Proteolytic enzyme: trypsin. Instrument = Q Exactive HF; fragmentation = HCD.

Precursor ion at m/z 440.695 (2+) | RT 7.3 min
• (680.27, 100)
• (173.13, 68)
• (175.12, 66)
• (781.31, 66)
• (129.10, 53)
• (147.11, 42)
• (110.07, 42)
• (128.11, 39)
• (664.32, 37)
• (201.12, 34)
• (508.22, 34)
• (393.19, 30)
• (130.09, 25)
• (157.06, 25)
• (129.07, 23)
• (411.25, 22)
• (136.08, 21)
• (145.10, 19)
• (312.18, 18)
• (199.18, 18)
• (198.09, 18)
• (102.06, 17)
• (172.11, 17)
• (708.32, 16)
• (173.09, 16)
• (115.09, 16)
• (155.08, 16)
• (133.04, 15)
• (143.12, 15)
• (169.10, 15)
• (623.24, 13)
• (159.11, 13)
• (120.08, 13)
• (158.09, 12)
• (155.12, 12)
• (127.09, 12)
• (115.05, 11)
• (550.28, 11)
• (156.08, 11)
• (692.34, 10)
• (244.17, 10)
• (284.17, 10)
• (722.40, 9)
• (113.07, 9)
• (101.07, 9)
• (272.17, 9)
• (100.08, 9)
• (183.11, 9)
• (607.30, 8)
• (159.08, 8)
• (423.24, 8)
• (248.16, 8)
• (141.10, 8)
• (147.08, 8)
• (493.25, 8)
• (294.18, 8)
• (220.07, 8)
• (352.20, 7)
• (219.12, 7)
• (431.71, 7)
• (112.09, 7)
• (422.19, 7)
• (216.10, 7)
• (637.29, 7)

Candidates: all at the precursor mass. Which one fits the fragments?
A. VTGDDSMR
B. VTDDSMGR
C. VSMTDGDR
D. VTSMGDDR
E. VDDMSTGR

Result: A, VTGDDSMR.

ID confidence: firm, 99%
What each peak is:
- 680.27: y6
- 173.13: a2
- 175.12: y1
- 781.31: y7
- 201.12: b2
- 508.22: y4
- 393.19: y3
- 623.24: y5
- 158.09: y1-NH3
- 183.11: b2-H2O
- 112.09: Imm-R-NH3